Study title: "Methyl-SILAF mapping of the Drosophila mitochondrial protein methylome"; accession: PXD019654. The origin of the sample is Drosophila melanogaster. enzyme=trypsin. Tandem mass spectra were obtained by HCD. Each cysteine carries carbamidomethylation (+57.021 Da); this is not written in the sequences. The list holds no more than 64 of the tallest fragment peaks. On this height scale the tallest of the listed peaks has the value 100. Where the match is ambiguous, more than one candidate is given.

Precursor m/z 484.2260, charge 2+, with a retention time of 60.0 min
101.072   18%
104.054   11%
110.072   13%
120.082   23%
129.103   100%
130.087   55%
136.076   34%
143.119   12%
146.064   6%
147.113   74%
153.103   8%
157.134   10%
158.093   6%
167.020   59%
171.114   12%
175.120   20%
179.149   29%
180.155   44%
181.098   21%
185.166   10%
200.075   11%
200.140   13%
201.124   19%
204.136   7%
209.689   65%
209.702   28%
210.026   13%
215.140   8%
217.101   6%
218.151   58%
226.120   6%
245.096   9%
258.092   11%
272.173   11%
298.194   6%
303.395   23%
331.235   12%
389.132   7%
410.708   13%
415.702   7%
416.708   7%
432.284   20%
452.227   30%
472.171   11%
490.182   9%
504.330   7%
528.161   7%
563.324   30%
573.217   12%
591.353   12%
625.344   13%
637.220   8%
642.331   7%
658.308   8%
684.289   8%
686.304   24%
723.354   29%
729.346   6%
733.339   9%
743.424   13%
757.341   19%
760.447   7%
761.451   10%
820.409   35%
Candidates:
1. M(+15.99)PCMTIAK [high]
Formula: C39H70N10O12S3
Mass error: +3.9 ppm
Protein match: Heat shock protein 60A (Hsp60A, O02649)
Location: 470-477
Observed mass: 966.437 Da
Stretches of unproven order: none
Fragment annotation: 129.103 = y(1)-18 | 147.113 = y(1) | 218.151 = y(2) | 130.087 = y(1)-17 | 820.409 = y(7) | 563.324 = y(5) | 452.227 = precursor-64(2+) | 723.354 = y(6) | 686.304 = b(6)-64 | 181.098 = b(2)-64 | 432.284 = y(4) | 757.341 = b(7)-64 | 201.124 = y(2)-17 | 410.708 = y(7)(2+) | 200.140 = y(2)-18 | 331.235 = y(3) | 573.217 = b(5)-64 | 104.054 = Imm-M | 472.171 = b(4)-64 | 490.182 = internal-PCMT | 245.096 = b(2) | 637.220 = b(5) | 389.132 = internal-PCM | 217.101 = a(2)